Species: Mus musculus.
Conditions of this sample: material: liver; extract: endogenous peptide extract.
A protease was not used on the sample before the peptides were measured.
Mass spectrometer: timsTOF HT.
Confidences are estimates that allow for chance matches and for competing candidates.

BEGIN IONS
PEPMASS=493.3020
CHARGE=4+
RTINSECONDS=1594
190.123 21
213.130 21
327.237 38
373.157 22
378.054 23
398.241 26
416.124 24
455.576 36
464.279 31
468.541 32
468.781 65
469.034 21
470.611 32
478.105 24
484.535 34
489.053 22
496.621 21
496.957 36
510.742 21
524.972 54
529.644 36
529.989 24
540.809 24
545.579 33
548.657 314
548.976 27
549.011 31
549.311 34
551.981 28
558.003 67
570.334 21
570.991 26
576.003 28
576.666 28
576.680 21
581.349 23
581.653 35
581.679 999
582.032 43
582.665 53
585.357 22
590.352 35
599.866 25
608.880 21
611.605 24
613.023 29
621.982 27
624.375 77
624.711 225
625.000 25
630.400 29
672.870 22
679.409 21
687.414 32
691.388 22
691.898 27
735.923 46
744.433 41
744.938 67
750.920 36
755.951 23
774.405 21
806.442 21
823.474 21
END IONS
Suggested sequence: VKVGVNGFGRIGRLVTRAA
Reliability: 90%
Lower-ranked matches: n/a
Monoisotopic mass: 1969.1697 Da | Residues the ladder does not order: G7-F8, G9-R13, L14-A19
Fragment ions: {"b3": 327.237, "y14+++": 496.621, "y14+++ 13C": 496.957, "y15+++": 529.644, "y16+++": 548.657, "y17+++": 581.679, "y11++": 585.357, "y18+++": 624.375, "y6": 630.400, "y13++": 687.414, "y14-NH3++": 735.923, "y14++": 744.433, "y14++ 13C": 744.938}